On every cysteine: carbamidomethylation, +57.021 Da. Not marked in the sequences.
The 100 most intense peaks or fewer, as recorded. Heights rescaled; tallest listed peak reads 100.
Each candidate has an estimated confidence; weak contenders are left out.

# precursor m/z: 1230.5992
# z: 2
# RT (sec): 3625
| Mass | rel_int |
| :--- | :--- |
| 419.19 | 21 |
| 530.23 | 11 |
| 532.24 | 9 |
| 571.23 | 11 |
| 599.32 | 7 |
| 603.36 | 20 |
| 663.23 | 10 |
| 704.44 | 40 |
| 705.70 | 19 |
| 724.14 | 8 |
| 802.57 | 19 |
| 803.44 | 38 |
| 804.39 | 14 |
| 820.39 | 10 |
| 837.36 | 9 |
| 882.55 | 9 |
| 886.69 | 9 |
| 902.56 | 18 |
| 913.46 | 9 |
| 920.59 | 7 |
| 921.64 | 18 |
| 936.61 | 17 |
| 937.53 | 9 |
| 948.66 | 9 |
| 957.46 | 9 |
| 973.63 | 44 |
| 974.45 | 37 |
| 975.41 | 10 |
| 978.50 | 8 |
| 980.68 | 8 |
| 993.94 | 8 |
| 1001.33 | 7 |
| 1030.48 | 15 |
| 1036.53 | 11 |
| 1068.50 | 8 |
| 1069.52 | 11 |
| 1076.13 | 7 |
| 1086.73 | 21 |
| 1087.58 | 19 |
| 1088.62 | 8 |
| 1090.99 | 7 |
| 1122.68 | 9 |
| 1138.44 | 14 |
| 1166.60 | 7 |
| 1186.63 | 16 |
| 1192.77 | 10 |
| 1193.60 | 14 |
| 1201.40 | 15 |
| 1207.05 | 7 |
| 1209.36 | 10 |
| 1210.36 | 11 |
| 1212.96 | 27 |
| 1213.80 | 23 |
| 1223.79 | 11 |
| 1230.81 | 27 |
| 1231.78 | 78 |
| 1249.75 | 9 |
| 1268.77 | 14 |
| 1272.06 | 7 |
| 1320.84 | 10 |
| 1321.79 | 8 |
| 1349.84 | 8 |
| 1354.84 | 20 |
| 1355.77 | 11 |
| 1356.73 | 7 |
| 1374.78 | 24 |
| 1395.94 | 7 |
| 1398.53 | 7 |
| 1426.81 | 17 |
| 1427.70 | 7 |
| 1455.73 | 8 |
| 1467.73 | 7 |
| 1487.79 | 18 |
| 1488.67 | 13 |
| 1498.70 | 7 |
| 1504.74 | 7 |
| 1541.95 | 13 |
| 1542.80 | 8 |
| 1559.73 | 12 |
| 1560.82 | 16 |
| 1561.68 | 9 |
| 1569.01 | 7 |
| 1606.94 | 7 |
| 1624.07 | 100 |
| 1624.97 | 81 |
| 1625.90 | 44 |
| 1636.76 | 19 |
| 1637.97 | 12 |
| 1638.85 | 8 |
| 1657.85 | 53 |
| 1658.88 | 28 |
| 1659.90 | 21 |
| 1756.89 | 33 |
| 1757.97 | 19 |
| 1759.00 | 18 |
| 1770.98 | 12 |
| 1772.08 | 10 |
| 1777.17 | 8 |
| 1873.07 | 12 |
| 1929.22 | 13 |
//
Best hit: GQSSNDTFPTAMHIAVVTAIN(deam)ER
Confidence: 95%
Mods: deamidation on N21
Calculated monoisotopic mass: 2459.1751 Da
Mass error: +3.6 ppm
Bonds covered: 13 of 22
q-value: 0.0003
Protein: Fumarate hydratase class II (fumC, U1FE75)
Protein positions: 139-161
Protein's organism: Cutibacterium granulosum
Precursor neutral mass: 2459.184 Da
Order not shown by the fragments: G1-D6, P9-A11, N21-R23
Marked peaks:
  419.19 y3+
  532.24 y4+
  571.23 b6-H2O+
  603.36 y5+
  704.44 y6+
  803.44 y7+
  804.39 y7+ iso1
  820.39 b8-NH3+
  837.36 b8+
  902.56 y8+
  936.61 y17++
  973.63 y9+
  1086.73 y10+
  1223.79 y11+
  1354.84 y12+
  1355.77 y12+ iso1
  1374.78 b13+
  1487.79 b14+
  1488.67 b14+ iso1
  1606.94 y15-NH3+
  1624.07 y15+
  1624.97 y15+ iso1
  1657.85 b16+
  1658.88 b16+ iso1
  1756.89 b17+
  1757.97 b17+ iso1
  1770.98 y16+
  1772.08 y16+ iso1

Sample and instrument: The sample analysed here came from Cutibacterium granulosum DSM 20700. The peptides come from proteins digested with trypsin. Tandem mass spectra were obtained on Orbitrap Fusion Lumos by means of CID fragmentation. Fragment tolerance: 0.5 m/z.